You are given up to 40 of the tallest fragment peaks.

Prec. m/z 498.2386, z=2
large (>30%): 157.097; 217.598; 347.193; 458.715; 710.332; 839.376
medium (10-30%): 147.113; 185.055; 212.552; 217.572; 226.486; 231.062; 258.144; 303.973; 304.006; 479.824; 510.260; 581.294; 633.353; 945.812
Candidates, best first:
1) GVEEAYAEK (99%)
Modifications: none | Formula: C43H66N10O17 | Calculated monoisotopic mass: 994.4607 Da | Protein: Zgc:123046 (ro60, Q32PV8) | Protein's organism: Danio rerio | Measured neutral mass: 994.463 Da
Identified fragments: 147.113 = y1 | 347.193 = y3 | 510.260 = y4 | 581.294 = y5 | 710.332 = y6 | 839.376 = y7 | 157.097 = b2 | 258.144 = a3

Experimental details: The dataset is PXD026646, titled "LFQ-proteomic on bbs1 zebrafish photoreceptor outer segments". Species: Danio rerio. Recorded for this sample: material: photoreceptor outer segments (retina); genotype: bbs1 knockout; time: adult, 5 months; extract: sucrose gradient enriched outer segments. Digestion: trypsin. Instrument and fragmentation method: Q Exactive HF, HCD.